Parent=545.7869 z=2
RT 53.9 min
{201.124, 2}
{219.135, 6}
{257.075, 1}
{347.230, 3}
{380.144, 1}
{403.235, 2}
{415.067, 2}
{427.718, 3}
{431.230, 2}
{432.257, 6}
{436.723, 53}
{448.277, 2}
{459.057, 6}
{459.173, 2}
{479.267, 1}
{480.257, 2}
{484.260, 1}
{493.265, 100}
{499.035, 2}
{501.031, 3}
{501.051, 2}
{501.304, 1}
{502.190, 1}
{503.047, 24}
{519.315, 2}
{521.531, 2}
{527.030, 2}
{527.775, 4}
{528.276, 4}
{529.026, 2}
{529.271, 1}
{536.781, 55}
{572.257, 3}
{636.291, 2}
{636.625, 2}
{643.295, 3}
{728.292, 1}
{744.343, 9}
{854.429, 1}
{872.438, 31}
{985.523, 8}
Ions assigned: 201.124 [y2-H2O], 219.135 [y2], 347.230 [y3], 427.718 [b8-H2O++], 436.723 [b8++], 448.277 [y4], 459.173 [b4], 480.257 [y9-H2O++], 484.260 [b9-H2O++], 493.265 [b9++], 501.304 [y5-H2O], 519.315 [y5], 536.781 [precursor-H2O++], 572.257 [b5], 643.295 [b6], 744.343 [b7], 854.429 [b8-H2O], 872.438 [b8], 985.523 [b9]
Best hit: [Acetyl]-ATDELATKLS
Certainty: 0.99
Precursor mass error: +3.6 ppm | Intensity explained: 79% | Cleavages seen: 6 of 9 | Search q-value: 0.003 | Protein's organism: Homo sapiens | Measured neutral mass: 1089.559 Da

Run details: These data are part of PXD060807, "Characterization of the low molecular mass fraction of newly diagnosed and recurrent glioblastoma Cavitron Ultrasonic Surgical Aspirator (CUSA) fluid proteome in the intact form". The sample was taken from Homo sapiens. Sample details: material: CUSA fluid from 5-ALA negative periphery; clinical group: newly diagnosed glioblastoma; extract: <10 kDa filtrate, intact peptides (FASP); pooling: pooled across patients. The peptides went into the measurement without being digested by a protease. The instrument was LTQ Orbitrap Elite.